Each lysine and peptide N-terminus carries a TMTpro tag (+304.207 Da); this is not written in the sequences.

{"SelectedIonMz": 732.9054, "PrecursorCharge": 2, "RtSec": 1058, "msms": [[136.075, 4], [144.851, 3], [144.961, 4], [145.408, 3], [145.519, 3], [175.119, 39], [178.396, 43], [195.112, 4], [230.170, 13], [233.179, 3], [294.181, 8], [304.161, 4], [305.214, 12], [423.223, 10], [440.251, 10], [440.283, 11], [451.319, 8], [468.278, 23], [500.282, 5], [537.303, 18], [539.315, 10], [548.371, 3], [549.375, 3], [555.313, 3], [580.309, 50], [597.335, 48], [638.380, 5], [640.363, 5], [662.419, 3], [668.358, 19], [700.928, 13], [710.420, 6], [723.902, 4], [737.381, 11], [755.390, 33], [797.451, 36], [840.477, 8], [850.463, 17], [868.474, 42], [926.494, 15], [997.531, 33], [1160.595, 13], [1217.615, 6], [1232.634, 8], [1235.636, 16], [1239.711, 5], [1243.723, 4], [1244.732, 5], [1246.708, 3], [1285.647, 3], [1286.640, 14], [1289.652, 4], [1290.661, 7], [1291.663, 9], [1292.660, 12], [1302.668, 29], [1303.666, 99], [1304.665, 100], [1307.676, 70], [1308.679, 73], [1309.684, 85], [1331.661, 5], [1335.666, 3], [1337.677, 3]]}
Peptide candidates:
1. YAESLPPVER | 99%
Chemical formula: C60[13C]7H106N14[15N]2O20
Precursor mass error: +1.2 ppm
Intensity explained: 38%
Source protein: Protein PET10 (PET10, P36139)
Protein positions: 35-44
Protein's organism: Saccharomyces cerevisiae
Measured neutral mass: 1463.796 Da
Residues the ladder does not order: P7-V8
Assignments: 580.309 y5-NH3, 597.335 y5, 868.474 b5, 175.119 y1, 797.451 y7, 997.531 y9, 755.390 b4, 468.278 b1, 668.358 b3, 850.463 b5-H2O, 926.494 y8, 305.214 intact tag, 440.283 a1, 737.381 b4-H2O, 423.223 int(PPVE), 539.315 b2, 840.477 a5, 294.181 int(PPV), 710.420 y6, 500.282 y4, 640.363 a3, 136.075 imm(Y), 304.161 y2, 723.902 precursor-H2O^2+

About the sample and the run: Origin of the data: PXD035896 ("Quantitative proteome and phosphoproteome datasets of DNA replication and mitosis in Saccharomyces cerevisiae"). The sample analysed here came from Saccharomyces cerevisiae. Experimental condition: strain: W303; material: cells; genotype: wild type; medium: YEPD (yeast extract, peptone, glucose); method: TMT isobaric labelling. Cleavage enzyme: trypsin. Acquired with HCD fragmentation.